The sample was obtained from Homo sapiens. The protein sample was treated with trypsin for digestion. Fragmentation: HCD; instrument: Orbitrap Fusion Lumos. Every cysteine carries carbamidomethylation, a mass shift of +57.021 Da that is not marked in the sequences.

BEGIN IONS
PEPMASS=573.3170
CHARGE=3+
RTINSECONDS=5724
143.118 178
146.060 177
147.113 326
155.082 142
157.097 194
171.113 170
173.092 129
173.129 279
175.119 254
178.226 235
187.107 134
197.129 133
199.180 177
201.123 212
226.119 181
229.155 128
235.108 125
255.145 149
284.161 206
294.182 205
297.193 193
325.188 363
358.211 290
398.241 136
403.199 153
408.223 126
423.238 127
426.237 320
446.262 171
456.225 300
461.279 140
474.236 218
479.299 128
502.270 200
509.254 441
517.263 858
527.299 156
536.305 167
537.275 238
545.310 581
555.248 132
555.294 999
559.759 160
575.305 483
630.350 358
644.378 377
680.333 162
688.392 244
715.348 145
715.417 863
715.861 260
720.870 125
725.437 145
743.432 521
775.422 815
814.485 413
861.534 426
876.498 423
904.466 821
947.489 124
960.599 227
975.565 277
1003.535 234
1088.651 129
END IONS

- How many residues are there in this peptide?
  It contains 16 residues.

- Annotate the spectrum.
  147.113 is y1; 446.262 is y4; 575.305 is y5; 688.392 is y6; 775.422 is y7; 904.466 is y8; 1003.535 is y9; 502.270 is y9++; 644.378 is b6; 715.417 is b7; 358.211 is b7++; 814.485 is b8; 197.129 is b4-NH3++; 479.299 is b5-H2O; 720.870 is b14-H2O++; 403.199 is internal-APSF

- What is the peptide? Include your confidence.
  KIAPSFAVESIEDALK, probability 99%